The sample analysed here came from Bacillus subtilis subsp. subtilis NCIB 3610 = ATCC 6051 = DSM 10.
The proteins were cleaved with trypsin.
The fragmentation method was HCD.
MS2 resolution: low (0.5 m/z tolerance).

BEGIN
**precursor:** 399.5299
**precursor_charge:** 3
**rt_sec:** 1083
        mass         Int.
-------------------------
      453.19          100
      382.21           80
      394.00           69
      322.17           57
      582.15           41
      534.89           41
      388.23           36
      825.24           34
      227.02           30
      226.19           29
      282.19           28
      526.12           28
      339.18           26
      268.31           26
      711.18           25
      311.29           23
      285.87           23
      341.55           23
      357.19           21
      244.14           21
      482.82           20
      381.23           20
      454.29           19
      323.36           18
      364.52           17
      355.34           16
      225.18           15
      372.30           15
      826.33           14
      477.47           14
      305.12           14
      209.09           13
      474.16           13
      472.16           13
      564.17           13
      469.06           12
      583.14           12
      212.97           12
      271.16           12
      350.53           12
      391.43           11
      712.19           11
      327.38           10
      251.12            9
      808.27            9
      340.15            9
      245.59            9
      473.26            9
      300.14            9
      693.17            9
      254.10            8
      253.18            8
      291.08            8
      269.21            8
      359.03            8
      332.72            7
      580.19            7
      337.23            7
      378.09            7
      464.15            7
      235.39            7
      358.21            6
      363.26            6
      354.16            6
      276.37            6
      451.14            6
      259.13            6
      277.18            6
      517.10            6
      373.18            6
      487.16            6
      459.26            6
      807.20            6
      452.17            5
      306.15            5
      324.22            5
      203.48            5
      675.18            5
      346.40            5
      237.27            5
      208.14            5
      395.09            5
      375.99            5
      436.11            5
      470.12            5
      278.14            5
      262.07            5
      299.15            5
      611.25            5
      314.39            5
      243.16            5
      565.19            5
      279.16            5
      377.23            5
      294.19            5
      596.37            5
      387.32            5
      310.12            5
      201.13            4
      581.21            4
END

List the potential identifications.
KDKNEEMFR (confidence 0.99)

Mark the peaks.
[(453.19, "y_3"), (322.17, "y_2"), (582.15, "y_4"), (534.89, "y_8^2+"), (825.24, "y_6"), (227.02, "b_2-NH3 or y_3^2+"), (711.18, "y_5"), (244.14, "b_2"), (454.29, "y_3 M+1"), (372.30, "b_3"), (826.33, "y_6 M+1"), (477.47, "y_7^2+"), (305.12, "y_2-NH3"), (583.14, "y_4 M+1"), (712.19, "y_5 M+1")]

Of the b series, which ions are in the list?
b2 and b3.

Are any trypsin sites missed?
2 altogether: after K1 and K3.

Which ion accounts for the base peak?
For m/z 453.19, the assignment is y_3: the last 3 residues (MFR), charge 1+.